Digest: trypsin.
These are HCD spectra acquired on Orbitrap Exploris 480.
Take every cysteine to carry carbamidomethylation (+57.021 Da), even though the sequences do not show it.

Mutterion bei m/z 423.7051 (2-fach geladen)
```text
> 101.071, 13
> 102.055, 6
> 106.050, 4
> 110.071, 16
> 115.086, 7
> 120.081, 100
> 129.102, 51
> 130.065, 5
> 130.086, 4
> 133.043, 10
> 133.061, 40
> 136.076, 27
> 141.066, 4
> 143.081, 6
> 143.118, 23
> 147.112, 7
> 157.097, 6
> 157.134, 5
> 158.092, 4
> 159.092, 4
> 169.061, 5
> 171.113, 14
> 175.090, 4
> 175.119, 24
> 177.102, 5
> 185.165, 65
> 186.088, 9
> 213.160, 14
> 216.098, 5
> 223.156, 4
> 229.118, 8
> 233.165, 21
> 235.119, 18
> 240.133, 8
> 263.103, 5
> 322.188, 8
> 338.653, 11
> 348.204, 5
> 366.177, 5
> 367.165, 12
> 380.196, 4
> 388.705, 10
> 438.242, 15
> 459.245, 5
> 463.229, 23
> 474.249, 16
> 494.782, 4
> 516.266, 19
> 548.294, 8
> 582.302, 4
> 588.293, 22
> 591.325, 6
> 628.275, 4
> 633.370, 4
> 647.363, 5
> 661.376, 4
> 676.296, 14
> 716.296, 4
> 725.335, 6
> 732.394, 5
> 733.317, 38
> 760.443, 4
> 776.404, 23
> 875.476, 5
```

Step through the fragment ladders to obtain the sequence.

With a charge of 2+, the precursor at m/z 423.7051 amounts to 845.396 Da as a neutral molecule.

y series read C-terminus first; origin at water plus a proton (19.018):
y1 175.119: +156.101 = R
y2 322.188: +147.069 = F
y3 459.245: +137.057 = H
y4 516.266: +57.021 = G
y5 676.296: +160.030 = C(+57.02)
y6 733.317: +57.021 = G
What remains between the final y ion and the whole peptide (MH+)? 113.09 = L/I

The match is the peptide LGCGHFR. Its calculated mass is 845.397 Da. These steps cannot tell L from I.

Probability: 99%
Explained peaks: imm(H) = 110.071, imm(F) = 120.081, imm(C(cam)) = 133.043, a2 = 143.118, y1-NH3 = 158.092, b2 = 171.113, y1 = 175.119, y2 = 322.188, y5^2+ = 338.653, y6^2+ = 367.165, y3 = 459.245, y4 = 516.266, y5 = 676.296, y6-NH3 = 716.296, y6 = 733.317